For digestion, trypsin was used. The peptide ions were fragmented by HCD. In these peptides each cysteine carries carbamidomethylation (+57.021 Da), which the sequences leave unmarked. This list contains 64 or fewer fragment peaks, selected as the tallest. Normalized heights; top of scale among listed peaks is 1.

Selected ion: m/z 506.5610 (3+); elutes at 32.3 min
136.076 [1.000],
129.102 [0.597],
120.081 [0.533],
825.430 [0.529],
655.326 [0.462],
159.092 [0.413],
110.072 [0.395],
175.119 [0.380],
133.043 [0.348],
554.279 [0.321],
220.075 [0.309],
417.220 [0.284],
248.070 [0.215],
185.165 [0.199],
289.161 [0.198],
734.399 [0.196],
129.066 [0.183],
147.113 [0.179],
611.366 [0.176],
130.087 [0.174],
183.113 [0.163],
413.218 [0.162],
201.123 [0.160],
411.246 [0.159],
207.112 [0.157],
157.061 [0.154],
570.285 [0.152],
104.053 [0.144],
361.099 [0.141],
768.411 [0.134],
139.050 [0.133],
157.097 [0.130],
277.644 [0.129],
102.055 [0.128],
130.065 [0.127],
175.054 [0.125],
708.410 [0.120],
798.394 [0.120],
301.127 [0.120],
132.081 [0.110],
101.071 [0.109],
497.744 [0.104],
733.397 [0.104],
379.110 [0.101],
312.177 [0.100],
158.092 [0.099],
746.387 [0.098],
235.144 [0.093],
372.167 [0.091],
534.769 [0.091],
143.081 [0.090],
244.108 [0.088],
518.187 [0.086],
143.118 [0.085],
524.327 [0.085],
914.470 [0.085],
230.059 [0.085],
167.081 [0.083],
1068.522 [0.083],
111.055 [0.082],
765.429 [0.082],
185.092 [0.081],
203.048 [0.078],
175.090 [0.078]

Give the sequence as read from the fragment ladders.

The precursor ion (m/z 506.5610, charge 3+) has a neutral mass of 1516.661 Da.

Starting from water plus a proton (19.018), the y series reads from the C-terminus:
y1 175.119: +156.101 = R
y? 289.161: +114.042 = a gap consistent with N, or G + G
y? 417.220: +128.059 = Q
y? 554.279: +137.059 = H
y? 655.326: +101.047 = T
y? 768.411: +113.085 = L/I
y? 825.430: +57.019 = G
y? 1068.522: +243.092 = tentatively D + Q, or E + N, or G + W, order unknown
How far from the last y ion to MH+? 449.15 = a stretch that the mass alone does not identify

b series, reading in from the N-terminus, initial value a proton (1.007):
b2 248.070: +247.063 = tentatively C(+57.02) + S, order unknown
b3 379.110: +131.040 = M

Between the cleavages of b 379.110 and y 1068.522, by the precursor mass: 71.04 = A

What the steps support is [247.063]MA[243.092]GLTHQ[114.042]R; they leave the rest open. Mass does not tell L from I, so L stands for either.

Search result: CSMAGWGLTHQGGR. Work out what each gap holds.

247.063 Da is C[Carbamidomethyl]S, whose residues add up to 247.063.
243.092 Da is GW, whose residues add up to 243.101.
114.042 Da is GG, whose residues add up to 114.043.
Its calculated mass is 1516.666 Da, and the precursor gives 1516.661.

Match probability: 0.99
Assignments: 101.07 Q immonium | 104.05 M immonium | 110.07 H immonium | 129.07 internal-AG | 133.04 a1 | 158.09 y1-NH3 | 159.09 W immonium | 175.12 y1 | 220.08 a2 | 230.06 b2-H2O | 244.11 internal-GW | 248.07 b2 | 277.64 y5²⁺ | 289.16 y3 | 301.13 internal-GWG | 361.10 b3-H2O | 372.17 internal-AGWG | 379.11 b3 | 413.22 y8²⁺ | 417.22 y4 | 497.74 y9-NH3²⁺ | 534.77 y10²⁺ | 554.28 y5 | 570.29 y11²⁺ | 655.33 y6 | 768.41 y7 | 825.43 y8 | 1068.52 y10